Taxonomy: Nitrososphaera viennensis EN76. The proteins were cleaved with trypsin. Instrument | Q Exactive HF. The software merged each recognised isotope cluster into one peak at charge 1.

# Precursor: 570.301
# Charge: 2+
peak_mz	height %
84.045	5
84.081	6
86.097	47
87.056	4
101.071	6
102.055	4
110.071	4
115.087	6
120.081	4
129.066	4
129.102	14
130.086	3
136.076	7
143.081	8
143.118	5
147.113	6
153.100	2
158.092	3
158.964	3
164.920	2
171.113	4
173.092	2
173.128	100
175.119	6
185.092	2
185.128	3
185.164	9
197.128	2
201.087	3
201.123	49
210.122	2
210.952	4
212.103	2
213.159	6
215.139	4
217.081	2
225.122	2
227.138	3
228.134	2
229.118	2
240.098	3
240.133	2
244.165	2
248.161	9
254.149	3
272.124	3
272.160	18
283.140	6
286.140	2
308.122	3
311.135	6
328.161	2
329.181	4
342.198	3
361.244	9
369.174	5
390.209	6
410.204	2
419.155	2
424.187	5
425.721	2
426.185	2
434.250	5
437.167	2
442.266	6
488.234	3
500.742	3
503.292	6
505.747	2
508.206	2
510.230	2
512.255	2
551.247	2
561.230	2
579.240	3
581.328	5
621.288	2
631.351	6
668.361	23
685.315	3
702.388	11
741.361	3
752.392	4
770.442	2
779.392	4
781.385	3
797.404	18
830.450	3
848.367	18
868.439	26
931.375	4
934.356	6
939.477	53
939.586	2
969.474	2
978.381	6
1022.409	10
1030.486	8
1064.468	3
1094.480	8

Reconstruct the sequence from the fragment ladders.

The precursor sits at m/z 570.301 with charge 2+, so the neutral mass is 1138.587 Da.

Beginning at water plus a proton (19.018), read the y ions from the C-terminus:
y1 147.113: +128.095 = K
y2 248.161: +101.048 = T
y3 361.244: +113.083 = L/I
y5 581.328: +220.084 = possibly G + Y (order not shown)
y6 668.361: +87.033 = S
y7 797.404: +129.043 = E
y8 868.439: +71.035 = A
y9 939.477: +71.038 = A
Interval from the last y ion to the full peptide (MH+): 200.12 = possibly L/I + S, or T + V (order not shown)

b series, read from the N-terminus, beginning at a proton (1.007):
b2 201.123: +200.116 = possibly L/I + S, or T + V (order not shown)
b3 272.160: +71.037 = A

That gives [200.116]AAES[220.084]LTK; these steps do not settle the rest. Any L could be I.

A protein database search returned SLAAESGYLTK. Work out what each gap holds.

The gap of 200.116 is SL, calculated 200.116.
The gap of 220.084 is GY, calculated 220.085.
The whole peptide comes to 1138.587 Da, against 1138.587 measured.

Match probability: 0.99
Peak assignments: 84.045 = immonium E-H2O | 84.081 = immonium K-NH3 | 86.097 = immonium L/I | 102.055 = immonium E | 115.087 = AA-CO internal | 129.102 = y1-H2O | 130.086 = y1-NH3 | 136.076 = immonium Y | 143.081 = AA internal | 147.113 = y1 | 173.092 = AE-CO internal | 173.128 = a2 | 185.128 = LA internal | 197.128 = LT-H2O internal | 201.087 = AE internal | 201.123 = b2 | 215.139 = LT internal | 217.081 = ES internal | 244.165 = a3 | 248.161 = y2 | 254.149 = b3-H2O | 272.124 = AAE internal | 272.160 = b3 | 308.122 = SGY internal | 361.244 = y3 | 425.721 = y8-H2O++ | 437.167 = ESGY internal | 581.328 = y5 | 668.361 = y6 | 779.392 = y7-H2O | 797.404 = y7 | 868.439 = y8 | 939.477 = y9